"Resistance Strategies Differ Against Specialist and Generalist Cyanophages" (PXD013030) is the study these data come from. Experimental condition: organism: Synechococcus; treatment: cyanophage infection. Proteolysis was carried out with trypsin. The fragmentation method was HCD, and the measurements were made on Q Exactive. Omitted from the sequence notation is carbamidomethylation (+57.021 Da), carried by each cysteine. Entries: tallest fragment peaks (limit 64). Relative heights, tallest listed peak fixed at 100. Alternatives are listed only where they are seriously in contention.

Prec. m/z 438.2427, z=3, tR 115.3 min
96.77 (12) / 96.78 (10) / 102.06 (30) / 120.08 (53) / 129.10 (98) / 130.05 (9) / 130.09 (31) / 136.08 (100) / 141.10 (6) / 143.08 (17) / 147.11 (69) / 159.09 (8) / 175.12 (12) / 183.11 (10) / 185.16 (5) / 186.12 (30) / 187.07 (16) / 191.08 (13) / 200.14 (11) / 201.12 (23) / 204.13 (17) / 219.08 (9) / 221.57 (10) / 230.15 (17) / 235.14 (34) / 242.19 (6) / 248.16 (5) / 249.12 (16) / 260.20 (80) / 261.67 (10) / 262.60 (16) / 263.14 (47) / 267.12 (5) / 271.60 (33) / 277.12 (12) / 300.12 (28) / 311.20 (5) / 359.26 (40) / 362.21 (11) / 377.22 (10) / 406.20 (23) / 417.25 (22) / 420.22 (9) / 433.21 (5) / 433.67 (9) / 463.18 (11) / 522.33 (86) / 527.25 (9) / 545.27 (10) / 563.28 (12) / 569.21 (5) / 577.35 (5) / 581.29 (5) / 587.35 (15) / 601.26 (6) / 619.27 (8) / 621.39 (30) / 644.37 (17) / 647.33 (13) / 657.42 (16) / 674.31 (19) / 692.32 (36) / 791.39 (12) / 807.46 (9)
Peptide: TKFEGEVYVLK
Conf.: 99%
Modified residues: none
Formula: C62H97N13O18
Matched intensity: 67%
Bonds covered: 9 of 10
Precursor neutral mass: 1311.706 Da
Peptide ends: one end was not made by the enzyme
Order taken from the database: T1-K2
Peak identities: {"Y immonium": 136.08, "y(1)-H2O": 129.10, "y(4)": 522.33, "y(2)": 260.20, "y(1)": 147.11, "F immonium": 120.08, "int(VY)": 263.14, "y(3)": 359.26, "b(6)": 692.32, "int(VY-CO)": 235.14, "y(1)-NH3": 130.09, "E immonium": 102.06, "y(5)": 621.39, "b(6)-H2O": 674.31, "b(2)": 230.15, "int(EG)": 187.07, "int(FE-CO)": 249.12, "int(FE)": 277.12, "b(7)": 791.39, "b(5)": 563.28, "int(VYV)": 362.21, "int(FEGE)": 463.18, "y(4)²⁺": 261.67, "b(5)-H2O": 545.27, "b(3)": 377.22, "y(7)": 807.46, "y(2)-H2O": 242.19, "y(5)²⁺": 311.20}